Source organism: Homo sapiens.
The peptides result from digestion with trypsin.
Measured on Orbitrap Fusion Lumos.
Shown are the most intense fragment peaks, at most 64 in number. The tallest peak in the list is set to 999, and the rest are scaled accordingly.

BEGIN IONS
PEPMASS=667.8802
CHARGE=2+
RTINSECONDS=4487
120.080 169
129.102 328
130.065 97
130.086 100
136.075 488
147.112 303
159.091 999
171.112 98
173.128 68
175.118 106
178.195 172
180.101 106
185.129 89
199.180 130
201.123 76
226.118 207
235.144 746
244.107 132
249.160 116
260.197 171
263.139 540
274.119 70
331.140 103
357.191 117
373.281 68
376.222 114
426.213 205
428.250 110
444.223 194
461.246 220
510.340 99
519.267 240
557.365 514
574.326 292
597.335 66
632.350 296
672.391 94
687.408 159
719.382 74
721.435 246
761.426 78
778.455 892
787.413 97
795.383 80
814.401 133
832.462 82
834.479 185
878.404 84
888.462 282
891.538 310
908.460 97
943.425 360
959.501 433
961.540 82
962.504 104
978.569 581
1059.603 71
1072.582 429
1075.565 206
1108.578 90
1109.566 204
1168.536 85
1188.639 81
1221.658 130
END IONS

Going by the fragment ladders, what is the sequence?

From precursor m/z 667.8802 and charge 2+, the neutral mass comes to 1333.746 Da.

The y-ion series, read from the C-terminus, with a start of 19.018 (water plus a proton):
y1 147.112: +128.094 = K
y2 260.197: +113.085 = L/I
y3 373.281: +113.084 = L/I
y4 510.340: +137.059 = H
y6 721.435: +211.095 = possibly N + P (order not shown)
y7 778.455: +57.020 = G
y8 891.538: +113.083 = L/I
y9 978.569: +87.031 = S
What remains between the final y ion and the whole peptide (MH+)? 356.18 = a gap (residues unknown)

Series: b; read from: N-terminus; start: a proton (1.007):
b2 171.112: +170.105 = possibly A + V, or G + L/I (order not shown)
b3 357.191: +186.079 = W
b4 444.223: +87.032 = S
b ion 1075.565: +631.342 = a gap (residues unknown)
b ion 1188.639: +113.074 = L/I
Beyond the last b ion, up to the whole peptide (MH+, less water): 128.10 = K

These steps get as far as [170.105 Da]WSLG[211.095 Da]HLLK, leaving the gaps open. L stands for leucine or isoleucine, which have the same mass.

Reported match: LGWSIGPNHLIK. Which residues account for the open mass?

Gap 170.105 -> LG (170.106)
Gap 211.095 -> PN (211.096)
Calculated mass 1333.751 Da; observed 1333.746 Da.

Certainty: 99%
Assignments: y(1)-H2O 129.102, y(1)-NH3 130.086, y(1) 147.112, W immonium 159.091, b(2) 171.112, y(2) 260.197, int. GWS 331.140, b(3) 357.191, y(3) 373.281, b(4)-H2O 426.213, b(4) 444.223, y(4) 510.340, y(6) 721.435, y(7)-NH3 761.426, y(7) 778.455, y(8) 891.538, y(9)-NH3 961.540, y(9) 978.569, b(10) 1075.565, b(11) 1188.639
Apparently also in the isolation window: VYLATDDPSLLK [z=2] - b(2) 263.139, b(3) 376.222, y(5) 557.365, y(6) 672.391, y(7) 787.413, y(8) 888.462, y(9) 959.501, y(10) 1072.582